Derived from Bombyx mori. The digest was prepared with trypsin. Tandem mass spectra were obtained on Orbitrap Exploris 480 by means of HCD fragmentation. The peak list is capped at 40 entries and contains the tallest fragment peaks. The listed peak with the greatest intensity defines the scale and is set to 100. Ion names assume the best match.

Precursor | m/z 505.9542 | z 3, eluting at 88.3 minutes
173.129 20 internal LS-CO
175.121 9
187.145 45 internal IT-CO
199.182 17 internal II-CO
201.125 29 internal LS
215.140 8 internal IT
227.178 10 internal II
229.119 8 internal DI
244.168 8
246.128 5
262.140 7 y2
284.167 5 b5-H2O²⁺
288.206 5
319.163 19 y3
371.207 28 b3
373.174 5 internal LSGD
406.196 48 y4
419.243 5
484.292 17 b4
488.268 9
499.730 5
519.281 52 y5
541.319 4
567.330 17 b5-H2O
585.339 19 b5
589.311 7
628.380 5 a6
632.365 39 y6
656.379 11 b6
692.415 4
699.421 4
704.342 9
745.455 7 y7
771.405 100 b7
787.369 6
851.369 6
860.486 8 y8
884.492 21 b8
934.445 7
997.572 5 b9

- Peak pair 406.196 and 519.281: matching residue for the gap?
  They sit 113.085 apart, and that matches leucine or isoleucine (L/I) (residue mass 113.084).

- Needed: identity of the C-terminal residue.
  K, that is, lysine.

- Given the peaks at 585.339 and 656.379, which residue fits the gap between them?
  A gap of 71.040 fits alanine (A), residue mass 71.037.

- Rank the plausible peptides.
  RVDITADIILSGDK (0.99)

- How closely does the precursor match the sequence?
  The mass error is +6.8 ppm, as the calculated m/z is 505.9508.

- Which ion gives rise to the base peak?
  Assignment for m/z 771.405: b7, i.e. the first 7 residues (RVDITAD), charge 1+.

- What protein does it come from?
  Apolipophorins (A0A8R2AHC4), residues 2346 to 2359 (not unique: other genes encoding it, 2).

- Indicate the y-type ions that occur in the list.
  y2, y3, y4, y5, y6, y7 and y8.